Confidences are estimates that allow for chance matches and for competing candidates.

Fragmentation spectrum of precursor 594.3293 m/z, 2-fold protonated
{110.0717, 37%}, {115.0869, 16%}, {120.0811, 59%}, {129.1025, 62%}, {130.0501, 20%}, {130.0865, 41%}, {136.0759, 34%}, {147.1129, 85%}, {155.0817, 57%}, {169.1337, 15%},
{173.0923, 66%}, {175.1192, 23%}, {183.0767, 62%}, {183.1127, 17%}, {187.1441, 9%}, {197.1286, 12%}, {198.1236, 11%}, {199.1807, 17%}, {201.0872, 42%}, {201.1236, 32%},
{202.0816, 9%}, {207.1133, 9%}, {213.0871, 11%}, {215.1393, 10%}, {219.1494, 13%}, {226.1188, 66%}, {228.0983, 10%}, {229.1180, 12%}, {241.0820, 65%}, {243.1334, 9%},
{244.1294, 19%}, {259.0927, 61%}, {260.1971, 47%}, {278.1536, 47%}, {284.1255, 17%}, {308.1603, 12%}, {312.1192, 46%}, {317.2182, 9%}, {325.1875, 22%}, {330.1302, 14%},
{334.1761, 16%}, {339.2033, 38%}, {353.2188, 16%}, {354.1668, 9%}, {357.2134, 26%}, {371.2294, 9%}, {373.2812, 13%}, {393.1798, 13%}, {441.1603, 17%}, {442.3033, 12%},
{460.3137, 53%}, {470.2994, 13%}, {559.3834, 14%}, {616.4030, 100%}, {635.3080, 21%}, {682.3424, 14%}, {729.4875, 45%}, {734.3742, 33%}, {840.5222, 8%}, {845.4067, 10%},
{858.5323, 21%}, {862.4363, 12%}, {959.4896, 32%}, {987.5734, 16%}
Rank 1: EAEELGVSLIK
Conf.: 99%
Error: -0.4 ppm; Cleavages seen: 9 of 10; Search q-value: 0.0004; Measured neutral mass: 1186.644 Da; Specificity: one end was not made by the enzyme
Ion assignments:
  616.4030 y_6
  147.1129 y_1
  226.1188 internal GVS-H2O
  173.0923 a_2
  129.1025 y_1-H2O
  183.0767 b_2-H2O
  460.3137 y_4
  260.1971 y_2
  312.1192 b_3-H2O
  729.4875 y_7
  201.0872 b_2
  130.0865 y_1-NH3
  357.2134 internal LGVS
  858.5323 y_8
  244.1294 internal GVS
  441.1603 b_4-H2O
  987.5734 y_9
  330.1302 b_3
  559.3834 y_5
  373.2812 y_3
  442.3033 y_4-H2O
  840.5222 y_8-H2O

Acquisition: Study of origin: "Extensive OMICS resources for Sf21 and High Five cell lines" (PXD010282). Organisms in this study: Spodoptera frugiperda and Trichoplusia ni. Sample details: strain: Sf21; material: cells; extract: tryptic peptides, high pH reversed-phase prefractionated; method: MaxQuant Andromeda peak list, HCD FTMS. enzyme=trypsin. Note that fragments of known charge are reported as if singly charged.